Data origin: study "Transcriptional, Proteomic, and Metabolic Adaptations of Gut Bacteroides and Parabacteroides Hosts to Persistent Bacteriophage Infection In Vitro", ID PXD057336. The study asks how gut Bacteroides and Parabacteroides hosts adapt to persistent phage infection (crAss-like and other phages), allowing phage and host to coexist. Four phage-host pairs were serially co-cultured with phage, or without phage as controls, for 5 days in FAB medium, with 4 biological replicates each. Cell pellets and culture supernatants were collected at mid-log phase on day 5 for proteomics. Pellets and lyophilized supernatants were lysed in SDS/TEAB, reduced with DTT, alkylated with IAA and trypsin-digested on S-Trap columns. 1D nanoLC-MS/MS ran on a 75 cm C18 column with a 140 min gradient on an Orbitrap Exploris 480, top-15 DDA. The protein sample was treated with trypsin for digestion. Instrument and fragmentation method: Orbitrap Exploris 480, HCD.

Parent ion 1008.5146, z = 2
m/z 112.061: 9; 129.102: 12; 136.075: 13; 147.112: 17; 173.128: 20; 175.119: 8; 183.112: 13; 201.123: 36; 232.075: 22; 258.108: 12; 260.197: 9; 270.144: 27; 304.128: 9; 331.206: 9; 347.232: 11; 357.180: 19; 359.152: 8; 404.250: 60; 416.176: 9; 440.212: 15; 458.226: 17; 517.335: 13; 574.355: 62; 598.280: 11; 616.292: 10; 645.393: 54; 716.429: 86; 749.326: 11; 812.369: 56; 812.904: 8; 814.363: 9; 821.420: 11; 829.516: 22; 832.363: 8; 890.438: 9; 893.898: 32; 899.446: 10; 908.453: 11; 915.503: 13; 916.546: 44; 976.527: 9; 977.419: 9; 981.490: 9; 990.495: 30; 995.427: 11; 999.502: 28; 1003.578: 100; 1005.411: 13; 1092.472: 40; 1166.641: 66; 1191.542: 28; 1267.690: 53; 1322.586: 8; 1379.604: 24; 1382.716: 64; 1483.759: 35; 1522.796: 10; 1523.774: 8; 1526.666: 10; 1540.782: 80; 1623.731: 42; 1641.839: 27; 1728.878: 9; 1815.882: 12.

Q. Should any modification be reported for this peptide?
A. Nope.

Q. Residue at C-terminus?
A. Lysine, symbol K.

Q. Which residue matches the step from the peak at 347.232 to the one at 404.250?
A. Taking the difference yields 57.018, in agreement with glycine (G), residue mass 57.021.

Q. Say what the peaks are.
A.
147.112	y1 +K
260.197	y2 +L
347.232	y3 +S
404.250	y4 +G
517.335	y5 +I
574.355	y6 +G
645.393	y7 +A
716.429	y8 +A
829.516	y9 +I
916.546	y10 +S
1003.578	y11 +S
1166.641	y12 +Y
1267.690	y13 +T
1382.716	y14 +D
1483.759	y15 +T
1540.782	y16 +G
1641.839	y17 +T
821.420	y17(2+)
1728.878	y18 +S
1815.882	y19 +S
908.453	y19(2+)
201.123	b2 +VT
749.326	b8
129.102	y1-H2O
812.904	y17-NH3(2+)
899.446	y19-H2O(2+)
183.112	b2-H2O
270.144	b3-H2O
357.180	b4-H2O
458.226	b5-H2O
616.292	b7-H2O
832.363	b9-H2O
995.427	b10-H2O
173.128	a2
999.502	precursor-H2O(2+)
136.075	immonium Y

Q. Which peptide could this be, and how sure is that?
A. VTSSTGTDTYSSIAAGIGSLK
Probability: 0.99
Likely co-fragmented peptide: AC[Carbamidomethyl]YPFGMVSGNMQEDGVR (2+), giving y1 175.119, b2 232.075, y3 331.206, y10 1092.472, y11 1191.542, y12 1322.586, y13 1379.604, y14 1526.666, y15 1623.731